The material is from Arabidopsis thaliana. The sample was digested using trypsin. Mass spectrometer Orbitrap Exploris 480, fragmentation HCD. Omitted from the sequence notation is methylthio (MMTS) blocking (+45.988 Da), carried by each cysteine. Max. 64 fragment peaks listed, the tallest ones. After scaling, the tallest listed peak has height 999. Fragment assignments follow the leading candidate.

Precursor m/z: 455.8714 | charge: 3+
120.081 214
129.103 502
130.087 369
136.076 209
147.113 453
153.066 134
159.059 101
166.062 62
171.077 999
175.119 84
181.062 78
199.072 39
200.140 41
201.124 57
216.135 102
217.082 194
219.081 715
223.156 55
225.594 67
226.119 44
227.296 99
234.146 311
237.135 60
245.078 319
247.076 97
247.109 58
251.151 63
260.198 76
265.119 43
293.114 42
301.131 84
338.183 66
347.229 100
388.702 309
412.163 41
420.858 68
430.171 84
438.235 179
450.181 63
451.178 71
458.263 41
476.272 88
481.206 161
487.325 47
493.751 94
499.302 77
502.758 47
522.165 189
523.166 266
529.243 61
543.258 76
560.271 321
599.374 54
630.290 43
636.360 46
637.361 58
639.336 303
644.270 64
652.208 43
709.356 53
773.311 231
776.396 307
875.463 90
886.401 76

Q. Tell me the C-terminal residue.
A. K, that is, lysine.

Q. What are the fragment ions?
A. 129.103 y1-H2O; 130.087 y1-NH3; 136.076 imm(Y); 147.113 y1; 201.124 int IS; 216.135 y2-H2O; 217.082 int DE-CO; 219.081 a2; 234.146 y2; 237.135 int VH; 245.078 int DE; 247.076 b2; 265.119 int YE-CO; 293.114 int YE; 301.131 int HY; 347.229 y3; 388.702 y6^2; 412.163 int HYE-H2O; 430.171 int HYE; 438.235 y7^2; 458.263 y4-H2O; 476.272 y4; 481.206 int DEVH; 493.751 y8-H2O^2; 502.758 y8^2; 529.243 int EVHY; 543.258 int HYEI; 560.271 y9^2; 639.336 y5; 776.396 y6; 875.463 y7

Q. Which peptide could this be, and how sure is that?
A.
* DMDEVHYEISK [99%]

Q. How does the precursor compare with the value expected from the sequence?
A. Computed m/z 455.8712, giving +0.4 ppm error.

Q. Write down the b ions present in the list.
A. b2.

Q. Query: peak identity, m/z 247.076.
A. The ion observed at m/z 247.076 is b2. It represents the first 2 residues (DM), charge 1+.